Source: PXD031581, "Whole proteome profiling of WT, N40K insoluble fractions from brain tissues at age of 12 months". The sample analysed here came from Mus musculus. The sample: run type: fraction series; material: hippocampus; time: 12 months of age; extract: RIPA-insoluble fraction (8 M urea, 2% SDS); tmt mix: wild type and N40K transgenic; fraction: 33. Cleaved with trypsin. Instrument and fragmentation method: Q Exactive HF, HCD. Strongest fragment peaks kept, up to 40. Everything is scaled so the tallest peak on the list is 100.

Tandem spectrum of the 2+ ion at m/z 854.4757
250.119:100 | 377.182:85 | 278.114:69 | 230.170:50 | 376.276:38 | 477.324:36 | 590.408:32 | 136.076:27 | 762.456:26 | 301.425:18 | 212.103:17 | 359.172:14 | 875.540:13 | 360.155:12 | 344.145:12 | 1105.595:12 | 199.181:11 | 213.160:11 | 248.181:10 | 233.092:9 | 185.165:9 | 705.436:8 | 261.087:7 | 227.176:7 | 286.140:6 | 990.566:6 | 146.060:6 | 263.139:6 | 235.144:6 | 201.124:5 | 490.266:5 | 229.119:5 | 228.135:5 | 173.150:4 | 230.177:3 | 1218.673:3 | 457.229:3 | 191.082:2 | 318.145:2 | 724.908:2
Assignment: NYVLIDDIGDITK[+229.1629] [0.99]
Mods: a TMT 6/10/11-plex tag on K13
Elemental formula: C74[13C]4H127N16[15N]O25
Mass error: +4.4 ppm
Bond coverage: 11 of 12
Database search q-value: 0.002
Protein match: Protein piccolo (Pclo, Q9QYX7)
Position in protein: 3973-3985
Taxon: Mus musculus
Precursor neutral mass: 1706.937 Da
Labelled peaks: {"a2": 250.119, "b3": 377.182, "b2": 278.114, "whole tag": 230.170, "y1": 376.276, "y2": 477.324, "y3": 590.408, "immonium Y": 136.076, "y5": 762.456, "b3-H2O": 359.172, "y6": 875.540, "b3-NH3": 360.155, "int(IDD)": 344.145, "y8": 1105.595, "int(LI-CO)": 199.181, "int(VL)": 213.160, "int(VL-CO)": 185.165, "y4": 705.436, "b2-NH3": 261.087, "int(LI)": 227.176, "int(DIG)": 286.140, "y7": 990.566, "int(YV)": 263.139, "int(YV-CO)": 235.144, "int(ID-CO)": 201.124, "b4": 490.266, "int(ID)": 229.119, "y9": 1218.673, "int(LIDD)": 457.229}